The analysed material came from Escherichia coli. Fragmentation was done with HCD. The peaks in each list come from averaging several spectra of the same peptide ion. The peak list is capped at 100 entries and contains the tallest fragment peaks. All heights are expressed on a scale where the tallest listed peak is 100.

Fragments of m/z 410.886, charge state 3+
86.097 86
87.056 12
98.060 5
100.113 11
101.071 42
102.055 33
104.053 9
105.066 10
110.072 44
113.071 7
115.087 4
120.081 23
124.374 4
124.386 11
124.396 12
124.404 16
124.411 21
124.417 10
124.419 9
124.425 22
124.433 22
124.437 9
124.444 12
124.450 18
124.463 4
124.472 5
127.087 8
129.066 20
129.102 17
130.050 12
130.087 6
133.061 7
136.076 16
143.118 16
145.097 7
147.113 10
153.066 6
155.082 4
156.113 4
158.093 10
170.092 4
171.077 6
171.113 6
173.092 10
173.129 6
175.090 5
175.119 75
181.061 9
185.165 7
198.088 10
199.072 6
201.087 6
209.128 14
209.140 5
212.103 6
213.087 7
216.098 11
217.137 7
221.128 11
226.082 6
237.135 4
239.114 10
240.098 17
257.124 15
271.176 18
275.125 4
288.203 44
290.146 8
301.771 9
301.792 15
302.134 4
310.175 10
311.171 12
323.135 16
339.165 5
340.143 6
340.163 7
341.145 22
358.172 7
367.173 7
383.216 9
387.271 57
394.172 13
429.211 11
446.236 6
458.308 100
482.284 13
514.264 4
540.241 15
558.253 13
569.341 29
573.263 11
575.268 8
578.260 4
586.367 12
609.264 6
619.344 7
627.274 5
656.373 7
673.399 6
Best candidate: QQTAESQAVIR (confident, 99%)
Molecular formula: C50H87N17O19
Explained intensity: 51%
Bonds covered: 9 of 10
Protein: D-ribose pyranase (rbsD, P04982)
Position in protein: 111-121
Order not fixed by the main ion series: none
What each peak is:
L/I immonium 86.097
a1 101.071
E immonium 102.055
int(AV-CO) 143.118
int(TA-CO) 145.097
int(TA-H2O) 155.082
y1-NH3 158.093
int(AV) 171.113
int(TA) 173.092
y1 175.119
int(SQ-H2O) 198.088
int(AE) 201.087
int(SQ) 216.098
b2-H2O 239.114
b2-NH3 240.098
b2 257.124
y2-NH3 271.176
y2 288.203
int(TAE) 302.134
b3-H2O 340.163
b3-NH3 341.145
b3 358.172
y3 387.271
b4 429.211
y4 458.308
b5-H2O 540.241
b5 558.253
y5-NH3 569.341
y5 586.367
b6-H2O 627.274
y6-NH3 656.373
y6 673.399